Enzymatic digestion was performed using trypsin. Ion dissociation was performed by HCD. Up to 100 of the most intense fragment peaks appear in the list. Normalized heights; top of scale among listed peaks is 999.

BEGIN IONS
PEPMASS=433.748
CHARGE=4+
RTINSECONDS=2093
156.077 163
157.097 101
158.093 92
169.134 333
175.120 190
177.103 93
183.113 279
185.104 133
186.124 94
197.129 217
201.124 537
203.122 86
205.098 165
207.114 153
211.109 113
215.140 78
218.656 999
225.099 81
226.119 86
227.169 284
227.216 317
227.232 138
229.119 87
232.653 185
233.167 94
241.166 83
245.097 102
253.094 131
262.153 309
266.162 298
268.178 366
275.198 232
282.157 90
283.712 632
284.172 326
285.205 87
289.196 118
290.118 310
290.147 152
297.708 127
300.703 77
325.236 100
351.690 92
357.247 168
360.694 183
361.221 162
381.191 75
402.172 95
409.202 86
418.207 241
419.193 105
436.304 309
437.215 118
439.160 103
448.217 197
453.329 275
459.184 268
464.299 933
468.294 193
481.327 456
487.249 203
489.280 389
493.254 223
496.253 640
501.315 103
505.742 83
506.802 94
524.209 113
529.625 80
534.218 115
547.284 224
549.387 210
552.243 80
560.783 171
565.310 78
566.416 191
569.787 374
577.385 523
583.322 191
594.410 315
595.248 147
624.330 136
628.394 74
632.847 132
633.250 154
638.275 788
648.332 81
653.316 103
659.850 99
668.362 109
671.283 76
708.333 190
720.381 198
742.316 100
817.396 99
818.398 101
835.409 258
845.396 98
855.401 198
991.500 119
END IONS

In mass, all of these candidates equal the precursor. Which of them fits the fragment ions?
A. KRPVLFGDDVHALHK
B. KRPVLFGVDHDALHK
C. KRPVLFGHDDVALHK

B

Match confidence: 0.99
Peak labels:
mz,ion
284.17,y2
468.29,y4
583.32,y5
720.38,y6
360.69,y6^2
835.41,y7
418.21,y7^2
991.50,y9
496.25,y9^2
569.79,y10^2
285.21,b2
481.33,b4
241.17,b4^2
594.41,b5
297.71,b5^2
506.80,b9^2
632.85,b11^2
668.36,b12^2
266.16,y2-H2O
565.31,y5-H2O
351.69,y6-H2O^2
817.40,y7-H2O
409.20,y7-H2O^2
487.25,y9-H2O^2
560.78,y10-H2O^2
268.18,b2-NH3
464.30,b4-NH3
232.65,b4-NH3^2
577.39,b5-NH3
289.20,b5-NH3^2
624.33,b11-NH3^2
659.85,b12-NH3^2
453.33,a4
566.42,a5
419.19,internal FGVD
437.22,internal HDAL
439.16,internal DHDA
818.40,y7-H2O isotope